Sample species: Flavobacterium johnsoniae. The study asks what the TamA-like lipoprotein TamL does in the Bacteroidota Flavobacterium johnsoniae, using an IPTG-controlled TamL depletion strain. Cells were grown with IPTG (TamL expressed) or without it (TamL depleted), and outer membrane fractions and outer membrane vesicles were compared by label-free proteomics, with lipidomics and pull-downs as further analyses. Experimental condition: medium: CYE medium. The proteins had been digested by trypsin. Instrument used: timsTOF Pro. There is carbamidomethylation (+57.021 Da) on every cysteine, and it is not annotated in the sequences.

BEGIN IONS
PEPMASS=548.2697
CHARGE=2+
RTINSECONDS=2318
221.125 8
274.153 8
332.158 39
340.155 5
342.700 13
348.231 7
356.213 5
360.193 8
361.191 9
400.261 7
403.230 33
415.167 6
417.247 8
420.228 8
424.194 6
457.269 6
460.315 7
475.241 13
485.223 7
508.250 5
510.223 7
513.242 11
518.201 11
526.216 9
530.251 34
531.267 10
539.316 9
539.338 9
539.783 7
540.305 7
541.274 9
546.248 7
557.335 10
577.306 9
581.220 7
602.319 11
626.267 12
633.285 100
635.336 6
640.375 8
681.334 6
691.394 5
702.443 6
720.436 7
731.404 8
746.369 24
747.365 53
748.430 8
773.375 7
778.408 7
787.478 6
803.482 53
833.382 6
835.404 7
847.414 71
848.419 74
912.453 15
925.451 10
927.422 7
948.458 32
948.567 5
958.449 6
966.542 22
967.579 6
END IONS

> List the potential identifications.
FTTLDDVER - secure, 99%

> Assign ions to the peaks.
ion	m/z
b(3)-H2O	332.16
y(3)	403.23
y(5)	633.29
y(6)	746.37
y(7)	847.41
y(7) 13C	848.42
y(8)	948.46
Likely co-fragmented peptide: KYTLEIVTK (2+, m/z 547.83): y(4) 460.32, b(5) 635.34, y(6) 702.44, b(6) 748.43